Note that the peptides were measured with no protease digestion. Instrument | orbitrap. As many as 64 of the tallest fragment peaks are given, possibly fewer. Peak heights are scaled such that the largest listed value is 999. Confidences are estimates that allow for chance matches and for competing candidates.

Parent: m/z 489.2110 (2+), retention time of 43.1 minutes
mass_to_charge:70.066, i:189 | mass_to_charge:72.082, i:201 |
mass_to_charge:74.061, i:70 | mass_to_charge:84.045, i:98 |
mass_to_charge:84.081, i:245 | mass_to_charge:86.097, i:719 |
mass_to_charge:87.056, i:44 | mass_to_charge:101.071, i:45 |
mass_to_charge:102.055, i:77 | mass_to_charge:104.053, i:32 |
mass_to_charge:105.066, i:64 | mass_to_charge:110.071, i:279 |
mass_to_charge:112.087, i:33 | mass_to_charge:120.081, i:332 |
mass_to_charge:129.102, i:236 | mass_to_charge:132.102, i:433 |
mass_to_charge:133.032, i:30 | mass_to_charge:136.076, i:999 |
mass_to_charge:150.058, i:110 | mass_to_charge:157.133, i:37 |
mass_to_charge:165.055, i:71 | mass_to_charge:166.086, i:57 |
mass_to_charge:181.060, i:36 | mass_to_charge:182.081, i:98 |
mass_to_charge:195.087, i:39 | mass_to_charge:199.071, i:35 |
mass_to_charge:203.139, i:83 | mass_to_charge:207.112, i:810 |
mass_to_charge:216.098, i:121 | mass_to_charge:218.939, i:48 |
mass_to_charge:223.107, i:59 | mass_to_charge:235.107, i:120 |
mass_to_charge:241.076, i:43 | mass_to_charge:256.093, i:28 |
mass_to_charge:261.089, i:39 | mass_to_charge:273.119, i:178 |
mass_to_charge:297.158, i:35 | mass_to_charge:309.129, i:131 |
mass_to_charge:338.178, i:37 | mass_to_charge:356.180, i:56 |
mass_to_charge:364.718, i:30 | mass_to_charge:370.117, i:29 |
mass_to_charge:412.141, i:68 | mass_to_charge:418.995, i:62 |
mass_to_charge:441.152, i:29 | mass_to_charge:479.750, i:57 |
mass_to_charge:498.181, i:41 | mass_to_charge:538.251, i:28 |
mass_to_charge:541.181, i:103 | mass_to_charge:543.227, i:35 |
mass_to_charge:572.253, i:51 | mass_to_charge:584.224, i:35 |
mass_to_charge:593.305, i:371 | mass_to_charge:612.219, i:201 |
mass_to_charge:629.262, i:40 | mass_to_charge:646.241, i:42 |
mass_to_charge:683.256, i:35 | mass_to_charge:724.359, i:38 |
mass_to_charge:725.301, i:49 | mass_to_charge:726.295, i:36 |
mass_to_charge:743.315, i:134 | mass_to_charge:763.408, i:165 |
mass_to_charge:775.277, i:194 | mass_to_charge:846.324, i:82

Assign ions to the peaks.
imm E-H2O (84.045), imm L/I (86.097), imm N (87.056), imm E (102.055), imm H (110.071), y1 (132.102), imm Y (136.076), int GH (195.087), y2 (203.139), a2 (207.112), b2 (235.107), int HC (241.076), int NGH (309.129), int HCE (370.117), int NGHC (412.141), int HCEA (441.152), b5 (543.227), y5 (572.253), y6 (629.262), b6 (646.241), y7-H2O (725.301), y7-NH3 (726.295), y7 (743.315), b7 (775.277), b8 (846.324)

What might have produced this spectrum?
{"AYNGHCEAL": "99%"}

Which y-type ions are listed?
y1, y2, y5, y6 and y7.

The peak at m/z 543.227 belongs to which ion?
Ion: b5. m/z: 543.227. Corresponds to the first 5 residues (AYNGH), charge 1+.